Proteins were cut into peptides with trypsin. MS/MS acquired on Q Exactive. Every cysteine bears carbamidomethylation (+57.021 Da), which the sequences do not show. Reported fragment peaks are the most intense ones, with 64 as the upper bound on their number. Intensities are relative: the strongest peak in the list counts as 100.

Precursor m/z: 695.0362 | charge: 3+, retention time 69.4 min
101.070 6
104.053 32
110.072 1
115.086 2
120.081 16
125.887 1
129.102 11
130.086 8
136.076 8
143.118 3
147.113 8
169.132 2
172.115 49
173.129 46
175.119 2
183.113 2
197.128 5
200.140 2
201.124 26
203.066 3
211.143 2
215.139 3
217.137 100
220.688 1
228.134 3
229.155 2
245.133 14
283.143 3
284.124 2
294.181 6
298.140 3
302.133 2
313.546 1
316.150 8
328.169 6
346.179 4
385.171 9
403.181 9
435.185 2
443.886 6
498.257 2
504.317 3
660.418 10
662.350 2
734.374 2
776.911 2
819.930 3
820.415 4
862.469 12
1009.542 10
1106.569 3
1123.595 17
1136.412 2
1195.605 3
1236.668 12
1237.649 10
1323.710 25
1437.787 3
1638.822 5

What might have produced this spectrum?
{"MITVSDLSLNFSDRPLFK": 0.99}

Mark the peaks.
104.053 [immonium M]; 120.081 [immonium F]; 129.102 [y1-H2O]; 130.086 [y1-NH3]; 147.113 [y1]; 173.129 [int TV-CO]; 183.113 [int TV-H2O]; 197.128 [int IT-H2O]; 200.140 [int LN-CO]; 201.124 [int TV]; 203.066 [int SD]; 211.143 [int PL]; 215.139 [int IT]; 217.137 [a2]; 228.134 [int LN]; 245.133 [b2]; 284.124 [int VSD-H2O]; 294.181 [y2]; 298.140 [int SDL-H2O]; 302.133 [int VSD]; 316.150 [int SDL]; 328.169 [b3-H2O]; 346.179 [b3]; 403.181 [int TVSD]; 504.317 [y4]; 660.418 [y5]; 662.350 [y11²⁺]; 819.930 [y14²⁺]; 862.469 [y7]; 1009.542 [y8]; 1106.569 [y9-NH3]; 1123.595 [y9]; 1236.668 [y10]; 1323.710 [y11]; 1638.822 [y14]

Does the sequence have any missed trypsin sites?
No, none.